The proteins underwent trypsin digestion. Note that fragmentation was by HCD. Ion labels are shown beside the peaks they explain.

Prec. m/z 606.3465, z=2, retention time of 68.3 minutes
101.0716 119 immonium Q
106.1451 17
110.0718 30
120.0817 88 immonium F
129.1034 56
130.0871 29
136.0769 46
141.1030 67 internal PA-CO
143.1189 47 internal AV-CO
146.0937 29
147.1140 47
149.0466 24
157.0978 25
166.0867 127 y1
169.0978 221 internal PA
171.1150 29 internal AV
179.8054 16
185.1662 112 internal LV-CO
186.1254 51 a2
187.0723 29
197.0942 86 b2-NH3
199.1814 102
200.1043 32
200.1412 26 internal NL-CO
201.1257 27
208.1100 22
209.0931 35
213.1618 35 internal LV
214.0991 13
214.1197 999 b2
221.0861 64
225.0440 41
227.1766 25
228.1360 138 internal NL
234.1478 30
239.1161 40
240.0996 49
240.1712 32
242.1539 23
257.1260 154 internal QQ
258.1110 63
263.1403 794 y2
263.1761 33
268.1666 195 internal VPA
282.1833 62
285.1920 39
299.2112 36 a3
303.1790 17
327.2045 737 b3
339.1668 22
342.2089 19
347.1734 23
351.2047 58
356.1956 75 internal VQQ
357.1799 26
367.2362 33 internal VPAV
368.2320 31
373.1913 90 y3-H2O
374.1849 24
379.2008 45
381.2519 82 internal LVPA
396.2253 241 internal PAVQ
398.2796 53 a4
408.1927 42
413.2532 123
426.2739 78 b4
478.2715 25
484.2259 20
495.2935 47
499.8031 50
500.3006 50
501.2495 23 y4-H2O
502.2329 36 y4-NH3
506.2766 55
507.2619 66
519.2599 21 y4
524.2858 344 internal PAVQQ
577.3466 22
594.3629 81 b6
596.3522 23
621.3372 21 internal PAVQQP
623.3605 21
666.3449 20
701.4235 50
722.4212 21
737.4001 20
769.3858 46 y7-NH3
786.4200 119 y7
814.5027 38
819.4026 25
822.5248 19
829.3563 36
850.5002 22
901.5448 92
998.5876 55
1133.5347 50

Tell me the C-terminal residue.
Phenylalanine (F)

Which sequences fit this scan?
VNLVPAVQQPF - very strong

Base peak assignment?
The signal at m/z 214.1197 is annotated b2: the first 2 residues (VN), charge 1+.

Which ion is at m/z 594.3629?
Assignment for m/z 594.3629: b6, i.e. the first 6 residues (VNLVPA), charge 1+.

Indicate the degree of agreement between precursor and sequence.
m/z calculated: 606.3428. Resulting error: +6.1 ppm.